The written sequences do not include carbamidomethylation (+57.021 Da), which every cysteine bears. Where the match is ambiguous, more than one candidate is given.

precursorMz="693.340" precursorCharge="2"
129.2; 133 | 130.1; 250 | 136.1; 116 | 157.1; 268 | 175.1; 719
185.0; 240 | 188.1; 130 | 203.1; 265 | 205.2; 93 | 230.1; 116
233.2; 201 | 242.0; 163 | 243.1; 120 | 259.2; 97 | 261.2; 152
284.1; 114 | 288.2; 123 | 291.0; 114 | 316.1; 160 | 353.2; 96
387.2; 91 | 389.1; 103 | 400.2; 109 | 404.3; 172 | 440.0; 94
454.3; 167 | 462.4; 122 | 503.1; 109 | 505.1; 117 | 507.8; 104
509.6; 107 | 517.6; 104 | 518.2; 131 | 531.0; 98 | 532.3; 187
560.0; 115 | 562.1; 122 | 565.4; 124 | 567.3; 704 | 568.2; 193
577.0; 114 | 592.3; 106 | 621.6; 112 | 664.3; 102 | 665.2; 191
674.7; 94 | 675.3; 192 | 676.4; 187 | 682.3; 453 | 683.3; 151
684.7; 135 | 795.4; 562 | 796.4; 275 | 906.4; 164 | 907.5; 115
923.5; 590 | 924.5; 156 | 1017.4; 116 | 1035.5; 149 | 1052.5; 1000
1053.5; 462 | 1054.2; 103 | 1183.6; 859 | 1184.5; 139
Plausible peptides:
1. TTMEQLDYTKR: very high
Modified residues: none
Calculated mass: 1384.6657 Da
Explained intensity: 62%
Backbone bonds with an ion: 7 of 10
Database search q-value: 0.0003
From protein: Oleosin (LOC101259407, A0A3Q7J4T9)
Location: 121-131
Protein's organism: Solanum lycopersicum
Neutral mass: 1384.665 Da
Peak identities: y3 (404.3), y4 (567.3), y5 (682.3), y6 (795.4), y7 (923.5), y7++ (462.4), y8 (1052.5), y9 (1183.6), y9++ (592.3), b2 (203.1), y1-H2O (157.1), y5-H2O (664.3), y7-NH3 (906.4), y8-NH3 (1035.5), b2-H2O (185.0), b3-H2O (316.1), y1 or a2 (175.1), Imm-Y (136.1), y4 13C (568.2), y5 13C (683.3), y6 13C (796.4), y7-NH3 13C (907.5), y7 13C (924.5), y8 13C (1053.5), y9 13C (1184.5)

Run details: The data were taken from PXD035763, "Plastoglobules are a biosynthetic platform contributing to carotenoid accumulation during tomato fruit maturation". Sample species: Solanum lycopersicum. Experimental condition: strain: Micro-Tom; material: fruit plastoglobules. The proteins had been digested by trypsin. What were the spectra measured on? Orbitrap Exploris 480. Fragment masses are of low resolution, good to about 0.5 m/z.